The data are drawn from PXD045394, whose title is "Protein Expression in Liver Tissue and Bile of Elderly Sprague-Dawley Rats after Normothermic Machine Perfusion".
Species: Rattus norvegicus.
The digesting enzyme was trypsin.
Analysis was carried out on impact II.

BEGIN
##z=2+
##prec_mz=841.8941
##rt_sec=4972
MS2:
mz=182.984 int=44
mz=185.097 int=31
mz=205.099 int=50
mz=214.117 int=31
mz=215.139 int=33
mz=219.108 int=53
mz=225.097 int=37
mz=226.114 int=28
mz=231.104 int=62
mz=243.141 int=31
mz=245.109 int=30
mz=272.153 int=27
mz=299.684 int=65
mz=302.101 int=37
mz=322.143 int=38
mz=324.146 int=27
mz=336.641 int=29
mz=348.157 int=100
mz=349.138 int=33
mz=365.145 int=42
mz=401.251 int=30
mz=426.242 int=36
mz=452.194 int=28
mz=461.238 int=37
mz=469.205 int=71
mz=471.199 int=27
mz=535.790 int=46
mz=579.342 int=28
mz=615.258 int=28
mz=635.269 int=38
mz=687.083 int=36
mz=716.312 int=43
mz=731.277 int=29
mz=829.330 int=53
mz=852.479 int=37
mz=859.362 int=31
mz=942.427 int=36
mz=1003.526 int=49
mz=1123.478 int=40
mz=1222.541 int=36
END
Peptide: FAELVYTGFWHSPE
Estimated confidence: very likely, 90%
Competing matches: n/a
Molecular formula: C82H107N17O22
Theoretical neutral mass: 1681.7777 Da
Precursor mass error: -2.4 ppm
Share of listed intensity explained: 27%
Organism: Rattus norvegicus
Specificity: one end was not made by the enzyme
Identified fragments: b2 at 219.108, y2 at 245.109, b3 at 348.157, b4 at 461.238, y4 at 469.205, y7 at 859.362, y8-H2O at 942.427, y9 at 1123.478, y10 at 1222.541